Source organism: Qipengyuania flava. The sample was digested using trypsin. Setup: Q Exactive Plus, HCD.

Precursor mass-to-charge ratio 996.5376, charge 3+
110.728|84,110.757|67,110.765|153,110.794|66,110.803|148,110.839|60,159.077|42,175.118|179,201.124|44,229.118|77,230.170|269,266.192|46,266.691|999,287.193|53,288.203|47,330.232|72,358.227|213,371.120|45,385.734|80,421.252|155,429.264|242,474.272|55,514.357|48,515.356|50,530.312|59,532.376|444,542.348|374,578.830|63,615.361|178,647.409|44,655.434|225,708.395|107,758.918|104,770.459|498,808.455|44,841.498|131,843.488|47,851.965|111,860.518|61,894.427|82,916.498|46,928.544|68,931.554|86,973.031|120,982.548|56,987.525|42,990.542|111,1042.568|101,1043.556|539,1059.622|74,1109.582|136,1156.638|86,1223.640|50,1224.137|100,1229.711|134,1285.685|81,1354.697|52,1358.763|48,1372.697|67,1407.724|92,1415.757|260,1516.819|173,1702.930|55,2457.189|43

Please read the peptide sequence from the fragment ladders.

The neutral mass calculated from the precursor m/z 996.5376 and charge 3+ is 2986.591 Da.

We read the y series from the C-terminus, starting from water plus a proton (19.018):
y1 175.118: +156.100 = R
y2 532.376: +357.258 = K(+229.16)
y3 647.409: +115.033 = D
y5 860.518: +213.109 = a gap that fits G + R, or N + V (order open)
y6 931.554: +71.036 = A
y7 1059.622: +128.068 = Q
y9 1229.711: +170.089 = a gap that fits A + V, or G + L/I (order open)
y10 1358.763: +129.052 = E
y12 1516.819: +158.056 = a gap that fits A + S, or G + T (order open)
y14 1702.930: +186.111 = a gap that fits S + V (order open)
The last y ion falls 1284.67 short of MH+, which corresponds to a stretch of undetermined residues

Starting from a proton (1.007), the b series reads from the N-terminus:
b1 287.193: +286.186 = G with the terminal +229.16
b2 358.227: +71.034 = A
b3 429.264: +71.037 = A
b4 542.348: +113.084 = L/I
b5 655.434: +113.086 = L/I
b6 770.459: +115.025 = D
b7 841.498: +71.039 = A
b8 928.544: +87.046 = S
b9 1043.556: +115.012 = D
b10 1156.638: +113.082 = L/I
b11 1285.685: +129.047 = E

The steps fix (+229.16)-GAALLDASDLE<186.111><158.056>E<170.089>QA<213.109>DK(+229.16)R, where a mass stands for residues that they leave open. L = Leu or Ile.

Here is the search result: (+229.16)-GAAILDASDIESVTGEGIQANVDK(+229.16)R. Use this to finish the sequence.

186.111 = SV (calculated 186.100)
158.056 = TG (calculated 158.069)
170.089 = GI (calculated 170.106)
213.109 = NV (calculated 213.111)
The whole peptide comes to 2986.598 Da, against 2986.591 measured.

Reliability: 0.99
Assignments: internal AS (159.077), y1 (175.118), internal VT (201.124), internal LD (229.118), tag ion (230.170), y2++ (266.691), b1 (287.193), a2 (330.232), b2 (358.227), b3 (429.264), a4 (514.357), y2-NH3 (515.356), y7++ (530.312), y2 (532.376), b4 (542.348), y9++ (615.361), y3 (647.409), b5 (655.434), y11++ (708.395), y12++ (758.918), b6 (770.459), y13++ (808.455), b7 (841.498), y5-NH3 (843.488), y14++ (851.965), y5 (860.518), y15++ (916.498), b8 (928.544), y6 (931.554), y16++ (973.031), p-H2O+++ (990.542), y7-NH3 (1042.568), b9 (1043.556), y7 (1059.622), y19++ (1109.582), b10 (1156.638), y21++ (1223.640), y21++ 13C (1224.137), y9 (1229.711), b11 (1285.685), b12-H2O (1354.697), y10 (1358.763), b12 (1372.697), y11 (1415.757), y12 (1516.819), y14 (1702.930)